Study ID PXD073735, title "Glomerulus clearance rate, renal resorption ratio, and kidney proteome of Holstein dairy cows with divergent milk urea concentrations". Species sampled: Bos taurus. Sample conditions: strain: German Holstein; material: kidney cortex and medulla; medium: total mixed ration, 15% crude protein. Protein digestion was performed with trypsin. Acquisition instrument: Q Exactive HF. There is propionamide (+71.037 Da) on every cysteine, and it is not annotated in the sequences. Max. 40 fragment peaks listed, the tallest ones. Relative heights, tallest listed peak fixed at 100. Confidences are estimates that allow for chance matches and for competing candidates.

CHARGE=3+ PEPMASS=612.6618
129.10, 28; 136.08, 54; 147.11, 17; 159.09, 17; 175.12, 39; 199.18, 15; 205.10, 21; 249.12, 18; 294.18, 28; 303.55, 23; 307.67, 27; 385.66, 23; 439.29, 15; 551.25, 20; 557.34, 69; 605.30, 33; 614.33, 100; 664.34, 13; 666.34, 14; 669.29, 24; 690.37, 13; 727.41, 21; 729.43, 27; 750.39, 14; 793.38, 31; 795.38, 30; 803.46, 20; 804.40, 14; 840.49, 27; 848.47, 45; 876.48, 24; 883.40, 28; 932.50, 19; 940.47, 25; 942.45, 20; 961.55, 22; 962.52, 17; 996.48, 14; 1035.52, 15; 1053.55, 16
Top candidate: CAADGSPPLLLLPENVR 90%
Mods: only the fixed ones; Molecular formula: C80H134N22O25S; Matched intensity: 25%; Bond coverage: 5 of 16; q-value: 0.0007; Neutral mass: 1834.964 Da; Order not shown by the fragments: C1-L9, P13-V16
Marked peaks:
mz,ion
175.12,y1
307.67,y5(2+)
614.33,y5
727.41,y6
840.49,y7
883.40,b9
996.48,b10